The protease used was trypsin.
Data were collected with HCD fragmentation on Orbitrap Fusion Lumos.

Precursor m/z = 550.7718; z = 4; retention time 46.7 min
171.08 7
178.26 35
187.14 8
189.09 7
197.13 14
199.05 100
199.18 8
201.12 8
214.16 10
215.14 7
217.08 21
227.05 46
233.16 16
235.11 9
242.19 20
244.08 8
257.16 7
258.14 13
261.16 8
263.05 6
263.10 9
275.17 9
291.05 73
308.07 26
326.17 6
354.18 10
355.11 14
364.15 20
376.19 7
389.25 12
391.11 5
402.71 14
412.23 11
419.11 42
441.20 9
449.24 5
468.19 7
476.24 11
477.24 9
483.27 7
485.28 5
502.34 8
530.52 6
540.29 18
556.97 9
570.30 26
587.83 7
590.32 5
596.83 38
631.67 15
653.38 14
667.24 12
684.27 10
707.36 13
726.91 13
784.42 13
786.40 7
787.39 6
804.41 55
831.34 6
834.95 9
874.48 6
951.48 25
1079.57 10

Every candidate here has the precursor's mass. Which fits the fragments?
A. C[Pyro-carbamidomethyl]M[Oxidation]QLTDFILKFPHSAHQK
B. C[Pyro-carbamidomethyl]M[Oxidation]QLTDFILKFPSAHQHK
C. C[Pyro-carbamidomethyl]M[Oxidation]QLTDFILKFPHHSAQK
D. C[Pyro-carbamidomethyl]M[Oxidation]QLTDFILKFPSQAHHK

The peptide is C[Pyro-carbamidomethyl]M[Oxidation]QLTDFILKFPHSAHQK (A). Matched b and y ions: 20 for A, 17 for B, 18 for C and 16 for D.

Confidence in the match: high
Interpreted peaks: 291.05 [b2], 804.41 [y7], 227.05 [b2-CH4SO], 419.11 [b3], 596.83 [y10^2], 570.30 [y5], 951.48 [y8], 217.08 [int. TD], 364.15 [int. TDF], 242.19 [int. LK], 540.29 [y9^2], 233.16 [int. FI-CO], 197.13 [int. LT-H2O], 653.38 [y11^2], 355.11 [b3-CH4SO], 402.71 [y7^2], 707.36 [y6], 784.42 [y13^2], 258.14 [y2-NH3], 726.91 [y12^2], 389.25 [int. LKF], 476.24 [y8^2], 412.23 [y3], 684.27 [b6-CH4SO], 1079.57 [y9], 354.18 [y6^2], 556.97 [y14^3], 275.17 [y2], 263.10 [int. DF], 235.11 [int. DF-CO], 477.24 [int. LTDF], 834.95 [y14^2], 187.14 [int. LT-CO], 261.16 [int. FI], 502.34 [int. FILK], 257.16 [y2-H2O], 468.19 [b4-CH4SO], 376.19 [int. DFI], 483.27 [y4], 786.40 [y7-H2O], 215.14 [int. LT], 587.83 [y10-H2O^2], 189.09 [int. TD-CO], 831.34 [b7-CH4SO], 263.05 [a2], 391.11 [a3]